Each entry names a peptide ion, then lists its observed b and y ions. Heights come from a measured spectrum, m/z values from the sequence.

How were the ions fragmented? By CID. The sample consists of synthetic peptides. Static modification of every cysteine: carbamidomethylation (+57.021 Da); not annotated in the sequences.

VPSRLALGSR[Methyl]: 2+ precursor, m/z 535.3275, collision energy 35
m/z: 189.135 Int.: 240 = y1
m/z: 197.128 Int.: 40 = b2
m/z: 259.158 Int.: 30 = y5++
m/z: 276.167 Int.: 80 = y2
m/z: 277.176 Int.: 30 = b5++
m/z: 284.160 Int.: 30 = b3
m/z: 315.700 Int.: 10 = y6++
m/z: 333.188 Int.: 180 = y3
m/z: 393.751 Int.: 110 = y7++
m/z: 397.748 Int.: 90 = b8++
m/z: 437.267 Int.: 170 = y8++
m/z: 440.262 Int.: 240 = b4
m/z: 441.264 Int.: 60 = b9++
m/z: 446.272 Int.: 160 = y4
m/z: 485.793 Int.: 280 = y9++
m/z: 517.309 Int.: 1000 = y5
m/z: 553.346 Int.: 50 = b5
m/z: 624.383 Int.: 210 = b6
m/z: 630.393 Int.: 520 = y6
m/z: 737.467 Int.: 220 = b7
m/z: 794.488 Int.: 180 = b8
m/z: 873.526 Int.: 20 = y8
m/z: 881.520 Int.: 450 = b9
m/z: 970.579 Int.: 60 = y9

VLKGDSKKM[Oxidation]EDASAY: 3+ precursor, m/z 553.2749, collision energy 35
m/z: 182.081 Int.: 70 = y1
m/z: 253.118 Int.: 20 = y2
m/z: 513.303 Int.: 60 = b5
m/z: 573.261 Int.: 70 = y10++
m/z: 624.319 Int.: 30 = b11++
m/z: 659.837 Int.: 70 = b12++
m/z: 703.353 Int.: 80 = b13++
m/z: 723.332 Int.: 70 = y13++
m/z: 738.872 Int.: 1000 = b14++

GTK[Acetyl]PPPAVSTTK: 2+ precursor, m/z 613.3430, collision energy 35
m/z: 329.182 Int.: 140 = b3
m/z: 426.235 Int.: 20 = b4
m/z: 436.240 Int.: 20 = y4
m/z: 449.256 Int.: 40 = y9++
m/z: 534.308 Int.: 300 = y10++
m/z: 790.446 Int.: 10 = b8
m/z: 800.451 Int.: 50 = y8
m/z: 897.504 Int.: 1000 = y9

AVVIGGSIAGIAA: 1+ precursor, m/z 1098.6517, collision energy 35
m/z: 584.340 Int.: 20 = b7
m/z: 602.351 Int.: 10 = y7
m/z: 697.424 Int.: 50 = b8
m/z: 716.394 Int.: 40 = y9
m/z: 768.461 Int.: 190 = b9
m/z: 825.483 Int.: 310 = b10
m/z: 829.478 Int.: 50 = y10
m/z: 928.546 Int.: 20 = y11
m/z: 938.567 Int.: 1000 = b11
m/z: 1009.604 Int.: 670 = b12
m/z: 1027.615 Int.: 10 = y12

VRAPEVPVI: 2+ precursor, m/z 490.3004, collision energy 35
m/z: 256.177 Int.: 20 = b2
m/z: 327.214 Int.: 20 = b3
m/z: 328.223 Int.: 820 = y3
m/z: 375.219 Int.: 430 = b7++
m/z: 424.753 Int.: 840 = b8++
m/z: 427.292 Int.: 30 = y4
m/z: 553.309 Int.: 30 = b5
m/z: 652.378 Int.: 1000 = b6
m/z: 653.387 Int.: 340 = y6
m/z: 724.424 Int.: 30 = y7
m/z: 848.499 Int.: 250 = b8

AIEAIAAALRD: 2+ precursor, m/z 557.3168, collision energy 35
m/z: 290.146 Int.: 40 = y2
m/z: 385.208 Int.: 30 = b4
m/z: 403.230 Int.: 40 = y3
m/z: 474.267 Int.: 50 = y4
m/z: 490.798 Int.: 1000 = b10++
m/z: 498.292 Int.: 50 = b5
m/z: 545.304 Int.: 40 = y5
m/z: 569.329 Int.: 30 = b6
m/z: 616.341 Int.: 50 = y6
m/z: 640.366 Int.: 40 = b7
m/z: 711.404 Int.: 50 = b8
m/z: 729.425 Int.: 20 = y7
m/z: 800.462 Int.: 10 = y8
m/z: 824.488 Int.: 50 = b9
m/z: 929.505 Int.: 10 = y9

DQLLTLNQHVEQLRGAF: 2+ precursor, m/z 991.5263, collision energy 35
m/z: 357.177 Int.: 190 = b3
m/z: 450.246 Int.: 240 = y4
m/z: 470.261 Int.: 70 = b4
m/z: 528.783 Int.: 30 = y9++
m/z: 563.330 Int.: 210 = y5
m/z: 571.309 Int.: 90 = b5
m/z: 581.814 Int.: 10 = b10++
m/z: 592.812 Int.: 10 = y10++
m/z: 646.336 Int.: 10 = b11++
m/z: 649.834 Int.: 60 = y11++
m/z: 684.393 Int.: 70 = b6
m/z: 691.389 Int.: 370 = y6
m/z: 706.376 Int.: 80 = y12++
m/z: 710.365 Int.: 20 = b12++
m/z: 756.900 Int.: 390 = y13++
m/z: 798.436 Int.: 60 = b7
m/z: 813.442 Int.: 260 = y14++
m/z: 820.431 Int.: 1000 = y7
m/z: 844.958 Int.: 350 = b14++
m/z: 869.984 Int.: 430 = y15++
m/z: 873.468 Int.: 210 = b15++
m/z: 908.987 Int.: 680 = b16++
m/z: 919.500 Int.: 650 = y8
m/z: 926.494 Int.: 410 = b8
m/z: 934.013 Int.: 640 = y16++
m/z: 1056.558 Int.: 840 = y9
m/z: 1063.553 Int.: 270 = b9
m/z: 1162.621 Int.: 520 = b10
m/z: 1184.617 Int.: 370 = y10
m/z: 1291.664 Int.: 270 = b11
m/z: 1298.660 Int.: 930 = y11
m/z: 1411.744 Int.: 410 = y12
m/z: 1419.723 Int.: 150 = b12
m/z: 1512.792 Int.: 560 = y13
m/z: 1532.807 Int.: 190 = b13
m/z: 1625.876 Int.: 110 = y14
m/z: 1738.960 Int.: 20 = y15

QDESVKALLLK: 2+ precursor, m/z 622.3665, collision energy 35
m/z: 260.197 Int.: 250 = y2
m/z: 343.252 Int.: 500 = y6++
m/z: 373.281 Int.: 250 = y3
m/z: 500.824 Int.: 1000 = y9++
m/z: 549.314 Int.: 250 = b10++
m/z: 557.402 Int.: 750 = y5
m/z: 558.337 Int.: 750 = y10++
m/z: 685.497 Int.: 750 = y6
m/z: 871.598 Int.: 1000 = y8
m/z: 1000.640 Int.: 500 = y9
m/z: 1097.620 Int.: 500 = b10

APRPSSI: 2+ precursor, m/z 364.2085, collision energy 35
m/z: 132.102 Int.: 290 = y1
m/z: 169.097 Int.: 60 = b2
m/z: 219.134 Int.: 180 = y2
m/z: 298.661 Int.: 100 = b6++
m/z: 306.166 Int.: 40 = y3
m/z: 325.198 Int.: 440 = b3
m/z: 328.690 Int.: 550 = y6++
m/z: 403.219 Int.: 400 = y4
m/z: 422.251 Int.: 20 = b4
m/z: 509.283 Int.: 290 = b5
m/z: 559.320 Int.: 210 = y5
m/z: 596.315 Int.: 1000 = b6
m/z: 656.373 Int.: 80 = y6

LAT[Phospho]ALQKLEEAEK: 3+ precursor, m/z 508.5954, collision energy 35
m/z: 185.128 Int.: 30 = b2
m/z: 347.193 Int.: 20 = y3
m/z: 359.685 Int.: 20 = y6++
m/z: 366.142 Int.: 30 = b3
m/z: 403.712 Int.: 10 = b7++
m/z: 423.732 Int.: 40 = y7++
m/z: 437.180 Int.: 20 = b4
m/z: 460.254 Int.: 30 = b8++
m/z: 476.235 Int.: 1000 = y4
m/z: 487.761 Int.: 50 = y8++
m/z: 524.776 Int.: 10 = b9++
m/z: 544.303 Int.: 120 = y9++
m/z: 579.822 Int.: 80 = y10++
m/z: 605.278 Int.: 60 = y5
m/z: 670.329 Int.: 150 = y11++
m/z: 705.847 Int.: 160 = y12++
m/z: 718.362 Int.: 40 = y6
m/z: 806.417 Int.: 20 = b7

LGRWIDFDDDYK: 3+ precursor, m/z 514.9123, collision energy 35
m/z: 310.176 Int.: 740 = y2
m/z: 313.692 Int.: 60 = b5++
m/z: 327.214 Int.: 80 = b3
m/z: 328.132 Int.: 30 = y5++
m/z: 371.206 Int.: 420 = b6++
m/z: 401.666 Int.: 210 = y6++
m/z: 425.203 Int.: 50 = y3
m/z: 444.740 Int.: 100 = b7++
m/z: 459.180 Int.: 50 = y7++
m/z: 502.253 Int.: 220 = b8++
m/z: 540.230 Int.: 140 = y4
m/z: 559.767 Int.: 90 = b9++
m/z: 608.761 Int.: 280 = y9++
m/z: 617.280 Int.: 1000 = b10++
m/z: 626.377 Int.: 240 = b5
m/z: 655.257 Int.: 460 = y5
m/z: 686.812 Int.: 30 = y10++
m/z: 698.812 Int.: 30 = b11++
m/z: 715.323 Int.: 400 = y11++
m/z: 741.404 Int.: 230 = b6
m/z: 802.325 Int.: 370 = y6
m/z: 888.473 Int.: 50 = b7
m/z: 917.352 Int.: 250 = y7

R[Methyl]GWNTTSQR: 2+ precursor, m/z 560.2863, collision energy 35
m/z: 175.119 Int.: 290 = y1
m/z: 228.146 Int.: 50 = b2
m/z: 296.656 Int.: 20 = y5++
m/z: 303.178 Int.: 120 = y2
m/z: 315.161 Int.: 20 = b5++
m/z: 353.678 Int.: 40 = y6++
m/z: 365.685 Int.: 30 = b6++
m/z: 390.210 Int.: 120 = y3
m/z: 409.201 Int.: 20 = b7++
m/z: 414.225 Int.: 120 = b3
m/z: 446.717 Int.: 50 = y7++
m/z: 473.230 Int.: 40 = b8++
m/z: 475.228 Int.: 30 = y8++
m/z: 491.257 Int.: 160 = y4
m/z: 528.268 Int.: 570 = b4
m/z: 592.305 Int.: 170 = y5
m/z: 629.315 Int.: 330 = b5
m/z: 706.348 Int.: 240 = y6
m/z: 730.363 Int.: 700 = b6
m/z: 817.395 Int.: 570 = b7
m/z: 892.427 Int.: 320 = y7
m/z: 945.454 Int.: 970 = b8
m/z: 949.449 Int.: 1000 = y8

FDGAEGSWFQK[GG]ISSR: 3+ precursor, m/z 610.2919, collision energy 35
m/z: 262.151 Int.: 30 = y2
m/z: 263.103 Int.: 90 = b2
m/z: 320.124 Int.: 30 = b3
m/z: 349.183 Int.: 110 = y3
m/z: 352.706 Int.: 30 = y5++
m/z: 391.161 Int.: 30 = b4
m/z: 416.735 Int.: 20 = y6++
m/z: 462.267 Int.: 110 = y4
m/z: 490.270 Int.: 60 = y7++
m/z: 520.204 Int.: 40 = b5
m/z: 583.309 Int.: 40 = y8++
m/z: 626.825 Int.: 30 = y9++
m/z: 655.336 Int.: 350 = y10++
m/z: 684.304 Int.: 20 = b11++
m/z: 704.405 Int.: 60 = y5
m/z: 719.857 Int.: 360 = y11++
m/z: 740.846 Int.: 10 = b12++
m/z: 755.376 Int.: 30 = y12++
m/z: 783.887 Int.: 1000 = y13++
m/z: 832.464 Int.: 90 = y6
m/z: 841.400 Int.: 100 = y14++
m/z: 850.337 Int.: 20 = b8
m/z: 979.532 Int.: 30 = y7